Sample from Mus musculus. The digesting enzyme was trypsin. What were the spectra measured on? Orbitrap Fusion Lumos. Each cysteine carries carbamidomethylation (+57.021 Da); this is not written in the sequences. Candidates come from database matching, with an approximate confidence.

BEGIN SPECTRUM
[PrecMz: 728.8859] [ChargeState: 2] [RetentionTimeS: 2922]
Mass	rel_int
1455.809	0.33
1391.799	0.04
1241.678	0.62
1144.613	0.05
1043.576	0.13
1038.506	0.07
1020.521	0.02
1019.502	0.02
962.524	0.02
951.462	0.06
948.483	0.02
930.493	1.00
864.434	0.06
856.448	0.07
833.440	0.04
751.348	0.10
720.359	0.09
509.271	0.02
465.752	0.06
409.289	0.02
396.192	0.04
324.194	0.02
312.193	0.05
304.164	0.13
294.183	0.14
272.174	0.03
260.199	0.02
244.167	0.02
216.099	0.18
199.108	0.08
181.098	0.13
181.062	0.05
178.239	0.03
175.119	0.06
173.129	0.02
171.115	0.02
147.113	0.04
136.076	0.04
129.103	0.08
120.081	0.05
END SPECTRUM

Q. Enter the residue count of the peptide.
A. 13 residues.

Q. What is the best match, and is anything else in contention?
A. SQPTLPISTIDER
Reliability: secure, 99%
Other candidates: none found

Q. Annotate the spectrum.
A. 175.119 y1 | 304.164 y2 | 720.359 y6 | 833.440 y7 | 930.493 y8 | 465.752 y8++ | 1043.576 y9 | 1144.613 y10 | 1241.678 y11 | 216.099 b2 | 396.192 b4-H2O | 509.271 b5-H2O | 171.115 internal PT-CO | 181.098 internal PT-H2O | 199.108 internal PT | 294.183 internal PTL-H2O | 312.193 internal PTL